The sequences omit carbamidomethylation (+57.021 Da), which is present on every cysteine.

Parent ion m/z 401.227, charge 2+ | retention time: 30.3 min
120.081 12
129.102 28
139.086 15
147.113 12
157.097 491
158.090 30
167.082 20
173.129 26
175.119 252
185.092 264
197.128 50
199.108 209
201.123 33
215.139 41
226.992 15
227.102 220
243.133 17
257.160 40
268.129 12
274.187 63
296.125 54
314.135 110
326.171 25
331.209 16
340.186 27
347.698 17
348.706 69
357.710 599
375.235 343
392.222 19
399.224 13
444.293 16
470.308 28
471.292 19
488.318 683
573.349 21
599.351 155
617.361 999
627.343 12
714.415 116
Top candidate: SPELTVR
Estimated confidence: 99%
Modifications: none; Matched intensity: 96%; Bond coverage: 6 of 6; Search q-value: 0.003; Protein match: Histone acetyltransferase KAT6A (KAT6A, Q92794); Protein's organism: Homo sapiens; Residues whose order the peaks leave open: none
Marked peaks:
mz,ion
157.097,a2
158.090,y1-17
167.082,b2-18
173.129,int. TV-28
175.119,y1
185.092,b2
197.128,int. LT-18
199.108,int. PE-28
201.123,int. TV
215.139,int. LT
227.102,int. PE
243.133,int. EL
257.160,y2-17
274.187,y2
296.125,b3-18
314.135,b3
340.186,int. PEL
348.706,y6-18^2
357.710,y6^2
375.235,y3
392.222,p-18^2
470.308,y4-18
471.292,y4-17
488.318,y4
599.351,y5-18
617.361,y5
714.415,y6

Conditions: Sampled organism(s): Homo sapiens. The sample was digested using trypsin. The spectra come from Orbitrap Exploris 480, and fragmentation was by HCD.